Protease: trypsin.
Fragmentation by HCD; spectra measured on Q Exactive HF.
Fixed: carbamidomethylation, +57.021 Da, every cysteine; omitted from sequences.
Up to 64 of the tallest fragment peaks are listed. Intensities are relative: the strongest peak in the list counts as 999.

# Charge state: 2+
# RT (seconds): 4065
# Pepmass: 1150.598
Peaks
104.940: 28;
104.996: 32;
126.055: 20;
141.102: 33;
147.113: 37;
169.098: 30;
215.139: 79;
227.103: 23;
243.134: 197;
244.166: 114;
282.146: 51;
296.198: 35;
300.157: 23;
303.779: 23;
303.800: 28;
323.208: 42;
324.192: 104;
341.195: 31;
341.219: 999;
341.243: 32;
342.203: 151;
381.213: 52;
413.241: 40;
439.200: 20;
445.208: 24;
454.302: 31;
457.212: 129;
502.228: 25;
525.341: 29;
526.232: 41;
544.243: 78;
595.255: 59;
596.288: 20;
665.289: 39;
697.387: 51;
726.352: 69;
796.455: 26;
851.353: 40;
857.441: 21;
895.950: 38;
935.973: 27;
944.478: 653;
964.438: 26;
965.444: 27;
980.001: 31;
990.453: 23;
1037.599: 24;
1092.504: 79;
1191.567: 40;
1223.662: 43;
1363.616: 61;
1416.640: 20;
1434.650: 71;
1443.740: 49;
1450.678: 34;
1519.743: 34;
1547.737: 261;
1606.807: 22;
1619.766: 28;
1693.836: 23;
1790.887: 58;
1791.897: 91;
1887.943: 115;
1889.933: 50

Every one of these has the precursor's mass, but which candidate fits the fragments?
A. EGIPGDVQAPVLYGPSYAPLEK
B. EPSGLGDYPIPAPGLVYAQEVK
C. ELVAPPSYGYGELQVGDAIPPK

Chosen: C (ELVAPPSYGYGELQVGDAIPPK).

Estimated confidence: almost certain, 99%
Fragment assignments: 147.11 y1, 244.17 y2, 341.22 y3, 454.30 y4, 525.34 y5, 697.39 y7, 796.46 y8, 1037.60 y10, 1223.66 y12, 1443.74 y14, 1606.81 y15, 1693.84 y16, 1790.89 y17, 895.95 y17^2+, 1887.94 y18, 944.48 y18^2+, 980.00 y19^2+, 243.13 b2, 342.20 b3, 413.24 b4, 857.44 b8, 323.21 y3-H2O, 935.97 y18-NH3^2+, 324.19 b3-H2O, 215.14 a2, 141.10 internal-AP-CO, 169.10 internal-AP, 282.15 internal-PPS, 300.16 internal-GEL, 445.21 internal-PPSY, 502.23 internal-PPSYG, 665.29 internal-PPSYGY, 1791.90 y17 M+1